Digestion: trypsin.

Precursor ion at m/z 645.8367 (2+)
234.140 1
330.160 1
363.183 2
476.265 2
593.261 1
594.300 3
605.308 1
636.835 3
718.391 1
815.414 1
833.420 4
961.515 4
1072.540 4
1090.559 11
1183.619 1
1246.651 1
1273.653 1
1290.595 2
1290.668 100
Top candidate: TVEKDIEIESK
Certainty: 99%
Modifications: none
Matched intensity: 93%
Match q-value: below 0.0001
Fragment assignments:
m/z 1290.668: prec
m/z 1090.559: y9
m/z 1072.540: y9-H2O
m/z 833.420: y7
m/z 961.515: y8
m/z 636.835: prec-H2O(2+)
m/z 476.265: y4
m/z 363.183: y3
m/z 815.414: b7
m/z 718.391: y6
m/z 605.308: y5
m/z 234.140: y2
m/z 330.160: b3